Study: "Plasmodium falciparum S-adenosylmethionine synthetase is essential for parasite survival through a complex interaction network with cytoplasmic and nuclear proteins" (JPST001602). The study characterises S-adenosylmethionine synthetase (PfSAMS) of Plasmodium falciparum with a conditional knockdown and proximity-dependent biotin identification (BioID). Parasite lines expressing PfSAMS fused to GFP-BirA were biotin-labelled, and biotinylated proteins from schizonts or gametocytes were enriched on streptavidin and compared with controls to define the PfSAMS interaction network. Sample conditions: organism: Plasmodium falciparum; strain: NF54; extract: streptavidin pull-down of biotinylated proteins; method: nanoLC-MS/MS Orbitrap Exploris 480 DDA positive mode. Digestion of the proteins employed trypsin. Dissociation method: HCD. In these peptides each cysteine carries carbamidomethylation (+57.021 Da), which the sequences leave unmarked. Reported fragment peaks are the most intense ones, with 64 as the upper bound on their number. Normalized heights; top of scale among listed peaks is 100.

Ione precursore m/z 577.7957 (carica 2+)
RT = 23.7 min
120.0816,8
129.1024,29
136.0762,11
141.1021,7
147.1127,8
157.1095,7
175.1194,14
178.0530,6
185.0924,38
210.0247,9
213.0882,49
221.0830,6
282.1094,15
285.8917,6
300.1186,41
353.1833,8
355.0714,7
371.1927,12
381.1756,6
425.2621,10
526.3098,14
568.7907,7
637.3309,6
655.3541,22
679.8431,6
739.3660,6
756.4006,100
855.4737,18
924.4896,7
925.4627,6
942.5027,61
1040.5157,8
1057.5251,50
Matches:
  PDSVTETHLR, firm
Mods: none; Chemical formula: C48H79N15O18; Calculated mass: 1153.5728 Da; Mass error: +3.5 ppm; Bonds covered: 8 of 9; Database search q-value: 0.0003; Specificity: one end was not made by the enzyme
Peak identities: 157.1095 is y1-H2O+; 175.1194 is y1+; 185.0924 is a2+; 213.0882 is b2+; 282.1094 is b3-H2O+; 300.1186 is b3+; 381.1756 is b4-H2O+; 425.2621 is y3+; 526.3098 is y4+; 568.7907 is prec-H2O++; 655.3541 is y5+; 756.4006 is y6+; 855.4737 is y7+; 924.4896 is y8-H2O+; 942.5027 is y8+; 1057.5251 is y9+